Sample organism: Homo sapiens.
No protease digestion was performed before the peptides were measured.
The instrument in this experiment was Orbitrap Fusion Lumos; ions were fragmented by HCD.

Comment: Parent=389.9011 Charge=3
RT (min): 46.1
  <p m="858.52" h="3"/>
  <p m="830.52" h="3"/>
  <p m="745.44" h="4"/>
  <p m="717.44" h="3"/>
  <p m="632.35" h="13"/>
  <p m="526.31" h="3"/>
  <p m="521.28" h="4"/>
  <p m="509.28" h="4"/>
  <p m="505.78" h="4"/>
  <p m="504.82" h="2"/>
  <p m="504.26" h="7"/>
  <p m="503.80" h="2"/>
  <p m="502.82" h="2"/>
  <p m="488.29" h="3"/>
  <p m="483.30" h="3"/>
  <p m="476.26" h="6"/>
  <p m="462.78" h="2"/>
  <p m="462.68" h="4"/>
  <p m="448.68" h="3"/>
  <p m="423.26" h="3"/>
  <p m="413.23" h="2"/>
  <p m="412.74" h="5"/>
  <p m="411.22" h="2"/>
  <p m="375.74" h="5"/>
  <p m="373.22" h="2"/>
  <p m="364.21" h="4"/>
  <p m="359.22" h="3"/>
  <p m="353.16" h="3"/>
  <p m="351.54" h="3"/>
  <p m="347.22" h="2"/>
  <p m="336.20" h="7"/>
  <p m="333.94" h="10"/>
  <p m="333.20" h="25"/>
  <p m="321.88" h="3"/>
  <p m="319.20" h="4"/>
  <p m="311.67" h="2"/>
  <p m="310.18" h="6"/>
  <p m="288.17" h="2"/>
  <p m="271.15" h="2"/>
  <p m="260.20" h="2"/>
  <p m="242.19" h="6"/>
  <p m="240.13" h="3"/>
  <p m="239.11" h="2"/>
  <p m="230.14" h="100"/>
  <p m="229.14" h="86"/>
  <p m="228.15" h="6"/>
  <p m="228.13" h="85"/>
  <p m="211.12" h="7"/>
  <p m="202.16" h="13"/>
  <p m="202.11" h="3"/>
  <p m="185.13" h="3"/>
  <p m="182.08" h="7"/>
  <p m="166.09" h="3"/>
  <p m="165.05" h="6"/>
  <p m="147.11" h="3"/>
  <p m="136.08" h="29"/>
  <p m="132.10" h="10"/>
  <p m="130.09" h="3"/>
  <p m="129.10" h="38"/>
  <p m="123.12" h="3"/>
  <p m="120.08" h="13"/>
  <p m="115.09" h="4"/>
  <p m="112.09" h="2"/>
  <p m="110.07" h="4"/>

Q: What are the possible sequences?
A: ARFEKILKY (prob. 0.99)

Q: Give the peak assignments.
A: 182.08 = y1+, 310.18 = y2+, 423.26 = y3+, 228.15 = b2+, 504.26 = b4+, 632.35 = b5+, 745.44 = b6+, 373.22 = b6++, 858.52 = b7+, 211.12 = b2-NH3+, 364.21 = b6-H2O++, 347.22 = a3+, 476.26 = a4+, 717.44 = a6+, 830.52 = a7+, 112.09 = imm. R-NH3, 120.08 = imm. F, 136.08 = imm. Y

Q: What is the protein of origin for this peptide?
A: PiggyBac transposable element-derived protein 5 (PGBD5, Q8N414), residues 206 to 214.

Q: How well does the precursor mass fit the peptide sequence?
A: Calculated m/z: 389.9010; error: +0.2 ppm.

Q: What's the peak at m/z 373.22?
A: mz=373.22; ion=b6++; description=the first 6 residues (ARFEKI), charge 2+